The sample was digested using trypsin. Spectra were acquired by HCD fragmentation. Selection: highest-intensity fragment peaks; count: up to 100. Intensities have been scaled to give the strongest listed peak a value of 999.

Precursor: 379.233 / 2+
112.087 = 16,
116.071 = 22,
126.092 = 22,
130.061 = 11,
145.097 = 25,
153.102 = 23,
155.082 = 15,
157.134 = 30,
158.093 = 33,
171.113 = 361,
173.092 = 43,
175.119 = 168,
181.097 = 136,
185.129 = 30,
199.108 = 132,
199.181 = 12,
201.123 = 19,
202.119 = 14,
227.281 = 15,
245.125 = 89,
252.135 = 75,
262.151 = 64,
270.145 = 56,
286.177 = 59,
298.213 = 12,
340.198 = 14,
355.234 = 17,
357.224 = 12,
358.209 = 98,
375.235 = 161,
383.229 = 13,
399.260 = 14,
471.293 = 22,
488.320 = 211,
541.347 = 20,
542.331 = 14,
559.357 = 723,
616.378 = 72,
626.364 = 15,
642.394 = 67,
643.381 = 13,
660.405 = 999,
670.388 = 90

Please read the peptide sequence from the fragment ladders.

Neutral mass 756.451 Da (precursor m/z 379.233, 2+).

The y ions, taken from the C-terminus, build up from water plus a proton (19.018):
y1 175.119: +156.101 = R
y2 262.151: +87.032 = S
y3 375.235: +113.084 = L/I
y4 488.320: +113.085 = L/I
y5 559.357: +71.037 = A
y6 660.405: +101.048 = T
From the final y ion to the full peptide (MH+): 97.05 = P

From the N-terminus, the b series, with one proton (1.007) as its origin:
b2 199.108: +198.101 = tentatively P + T, order unknown
b3 270.145: +71.037 = A
b4 383.229: +113.084 = L/I
Delta mass, final b ion to full peptide (MH+ minus water): 356.22 = unidentified residues

PTAILSR is the matched peptide, and its calculated mass is 756.449 Da. The steps do not tell L from I, so the letters chosen there are not shown by the ladders.

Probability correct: 0.99
Fragment annotation:
mz,ion
112.087,R-NH3 immonium
145.097,internal-TA-CO
155.082,internal-TA-H2O
157.134,internal-AI-CO
158.093,y1-NH3
171.113,a2
173.092,internal-TA
175.119,y1
181.097,b2-H2O
185.129,internal-AI
199.108,b2
201.123,internal-LS
245.125,y2-NH3
252.135,b3-H2O
262.151,y2
270.145,b3
286.177,internal-TAI
298.213,internal-AIL
355.234,a4
357.224,y3-H2O
358.209,y3-NH3
375.235,y3
383.229,b4
399.260,internal-TAIL
471.293,y4-NH3
488.320,y4
541.347,y5-H2O
542.331,y5-NH3
559.357,y5
642.394,y6-H2O
643.381,y6-NH3
660.405,y6